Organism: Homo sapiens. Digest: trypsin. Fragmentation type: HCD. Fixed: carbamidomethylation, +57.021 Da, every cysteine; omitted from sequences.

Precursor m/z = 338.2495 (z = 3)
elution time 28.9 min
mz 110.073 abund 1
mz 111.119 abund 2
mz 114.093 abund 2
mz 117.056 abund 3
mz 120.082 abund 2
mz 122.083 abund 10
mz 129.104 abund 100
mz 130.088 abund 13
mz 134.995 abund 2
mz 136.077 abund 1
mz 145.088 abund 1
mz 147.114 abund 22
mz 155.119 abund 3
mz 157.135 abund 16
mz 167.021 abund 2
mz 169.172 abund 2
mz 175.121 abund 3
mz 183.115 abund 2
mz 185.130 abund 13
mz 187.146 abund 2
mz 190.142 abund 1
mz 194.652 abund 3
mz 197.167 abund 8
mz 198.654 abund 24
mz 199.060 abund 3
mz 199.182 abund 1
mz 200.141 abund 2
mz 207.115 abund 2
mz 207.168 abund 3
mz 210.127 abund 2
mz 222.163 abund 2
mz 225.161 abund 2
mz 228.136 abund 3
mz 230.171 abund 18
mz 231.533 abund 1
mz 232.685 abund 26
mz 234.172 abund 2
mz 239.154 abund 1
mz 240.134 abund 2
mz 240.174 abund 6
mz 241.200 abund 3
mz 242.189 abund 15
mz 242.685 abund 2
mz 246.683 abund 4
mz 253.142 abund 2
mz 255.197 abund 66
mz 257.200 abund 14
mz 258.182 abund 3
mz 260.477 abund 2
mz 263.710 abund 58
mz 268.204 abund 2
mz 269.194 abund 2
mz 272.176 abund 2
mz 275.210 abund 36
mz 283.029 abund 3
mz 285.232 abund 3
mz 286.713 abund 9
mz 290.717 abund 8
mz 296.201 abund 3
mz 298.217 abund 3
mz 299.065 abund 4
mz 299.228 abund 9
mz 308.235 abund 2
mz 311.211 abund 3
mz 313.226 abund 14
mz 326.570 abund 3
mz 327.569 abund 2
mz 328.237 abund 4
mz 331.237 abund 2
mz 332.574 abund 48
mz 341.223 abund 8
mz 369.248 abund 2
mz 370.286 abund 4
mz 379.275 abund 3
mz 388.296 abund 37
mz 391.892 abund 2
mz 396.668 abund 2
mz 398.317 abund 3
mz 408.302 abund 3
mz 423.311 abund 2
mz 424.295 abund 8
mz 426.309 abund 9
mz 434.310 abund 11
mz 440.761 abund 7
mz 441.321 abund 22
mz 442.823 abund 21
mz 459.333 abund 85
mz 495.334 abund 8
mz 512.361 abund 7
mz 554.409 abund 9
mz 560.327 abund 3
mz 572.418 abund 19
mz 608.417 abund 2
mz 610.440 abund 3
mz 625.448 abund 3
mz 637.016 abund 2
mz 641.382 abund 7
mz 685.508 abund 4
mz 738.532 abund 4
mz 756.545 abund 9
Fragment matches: 129.104 b2^2 | 459.333 y4 | 332.574 p-NH3^3 | 388.296 y3 | 275.210 y2 | 441.321 b4 | 147.114 y1 | 442.823 y8^2 | 572.418 y5 | 230.171 y4^2 | 157.135 internal AL-CO | 242.189 internal LK | 313.226 b6^2 | 257.200 b2 | 130.088 y1-NH3 | 185.130 internal AL | 434.310 y8-NH3^2 | 554.409 b5 | 756.545 y7 | 426.309 internal KALL | 286.713 y5^2 | 424.295 b4-NH3 | 240.174 b2-NH3 | 738.532 b7 | 685.508 y6 | 328.237 b3 | 370.286 y3-H2O | 298.217 internal ALL | 194.652 y3^2 | 258.182 y2-NH3 | 311.211 b3-NH3 | 625.448 b6 | 269.194 b5-NH3^2 | 608.417 b6-NH3 | 200.141 internal KA | 423.311 b4-H2O
Interpretation: KKALLALKK (prob. 80%); alternatively KKALIALKK (prob. 15%)